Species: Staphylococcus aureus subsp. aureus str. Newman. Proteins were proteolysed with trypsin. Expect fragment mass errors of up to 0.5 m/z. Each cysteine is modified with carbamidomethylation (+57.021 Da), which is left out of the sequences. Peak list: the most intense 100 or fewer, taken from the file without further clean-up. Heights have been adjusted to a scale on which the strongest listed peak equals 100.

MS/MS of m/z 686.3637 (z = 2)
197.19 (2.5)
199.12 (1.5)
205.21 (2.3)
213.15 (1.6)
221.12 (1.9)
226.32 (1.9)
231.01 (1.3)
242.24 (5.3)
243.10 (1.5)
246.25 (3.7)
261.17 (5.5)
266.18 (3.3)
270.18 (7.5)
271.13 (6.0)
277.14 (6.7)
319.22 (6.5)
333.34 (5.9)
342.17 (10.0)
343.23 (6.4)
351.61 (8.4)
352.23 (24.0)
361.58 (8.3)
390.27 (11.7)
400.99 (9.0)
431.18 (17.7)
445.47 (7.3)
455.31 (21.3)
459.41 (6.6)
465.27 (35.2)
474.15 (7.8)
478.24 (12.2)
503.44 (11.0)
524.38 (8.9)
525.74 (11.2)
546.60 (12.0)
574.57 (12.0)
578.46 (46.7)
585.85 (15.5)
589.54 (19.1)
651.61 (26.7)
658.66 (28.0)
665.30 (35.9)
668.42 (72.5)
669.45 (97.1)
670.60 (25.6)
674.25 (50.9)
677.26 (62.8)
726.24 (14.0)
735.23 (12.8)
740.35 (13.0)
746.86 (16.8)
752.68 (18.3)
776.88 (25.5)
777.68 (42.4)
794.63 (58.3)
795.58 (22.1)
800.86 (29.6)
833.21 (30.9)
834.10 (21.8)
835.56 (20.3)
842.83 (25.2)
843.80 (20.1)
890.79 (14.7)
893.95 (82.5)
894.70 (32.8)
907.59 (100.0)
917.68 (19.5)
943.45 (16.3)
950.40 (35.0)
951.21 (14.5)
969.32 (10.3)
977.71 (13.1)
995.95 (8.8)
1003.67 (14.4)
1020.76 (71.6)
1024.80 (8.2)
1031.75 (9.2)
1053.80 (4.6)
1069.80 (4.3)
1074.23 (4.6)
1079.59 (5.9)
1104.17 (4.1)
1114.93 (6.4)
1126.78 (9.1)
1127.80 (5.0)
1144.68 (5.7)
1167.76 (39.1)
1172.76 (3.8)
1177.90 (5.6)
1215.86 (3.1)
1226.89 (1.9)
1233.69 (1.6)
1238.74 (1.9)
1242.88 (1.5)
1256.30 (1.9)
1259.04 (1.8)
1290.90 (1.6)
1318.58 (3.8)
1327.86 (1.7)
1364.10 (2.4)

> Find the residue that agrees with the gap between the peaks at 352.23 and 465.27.
The distance between the peaks is 113.04, which fits the residue mass of leucine or isoleucine (L/I), 113.08.

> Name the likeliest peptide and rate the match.
LLNNPELLLM(ox)EG
Probability correct: 0.99

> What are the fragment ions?
y2 (205.21); y3 (352.23); b4 (455.31); y4 (465.27); a5 (524.38); y5 (578.46); prec-H2O^2 (677.26); b7 (794.63); b7 iso1 (795.58); b8 (907.59); y8 (917.68); b9-NH3 (1003.67); b9 (1020.76); y9 (1031.75); b10 (1167.76)

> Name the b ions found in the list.
b4, b7, b8, b9 and b10.

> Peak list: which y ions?
y2, y3, y4, y5, y8 and y9.

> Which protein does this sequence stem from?
Dihydrolipoyllysine-residue acetyltransferase component of pyruvate dehydrogenase complex (pdhC, Q59821), residues 419 to 430 (shared; other genes: 1).